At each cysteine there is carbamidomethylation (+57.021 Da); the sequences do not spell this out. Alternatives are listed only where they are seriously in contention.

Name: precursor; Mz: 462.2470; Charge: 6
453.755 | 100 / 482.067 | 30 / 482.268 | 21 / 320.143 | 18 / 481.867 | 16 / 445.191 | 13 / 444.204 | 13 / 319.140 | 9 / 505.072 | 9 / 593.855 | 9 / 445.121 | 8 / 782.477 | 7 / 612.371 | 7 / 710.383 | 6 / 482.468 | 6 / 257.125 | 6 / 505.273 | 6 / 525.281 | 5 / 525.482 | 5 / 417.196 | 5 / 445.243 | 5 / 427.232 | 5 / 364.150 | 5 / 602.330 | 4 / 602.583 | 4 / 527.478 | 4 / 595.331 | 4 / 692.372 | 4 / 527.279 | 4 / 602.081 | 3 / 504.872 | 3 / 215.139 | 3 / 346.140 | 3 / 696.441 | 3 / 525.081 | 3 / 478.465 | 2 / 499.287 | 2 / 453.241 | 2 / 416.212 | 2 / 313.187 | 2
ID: FTDPAERESVKKSIDAFVKSVTGEK 0.60
Peak annotations: 364.150 is b3, 416.212 is y4-H2O, 417.196 is y4-NH3, 346.140 is b3-H2O

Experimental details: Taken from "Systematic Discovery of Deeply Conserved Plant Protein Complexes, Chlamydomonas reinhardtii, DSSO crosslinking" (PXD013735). Taxon: Chlamydomonas reinhardtii. Proteolysis was carried out with chymotrypsin. MS instrument: Orbitrap Fusion Lumos | fragmentation: CID.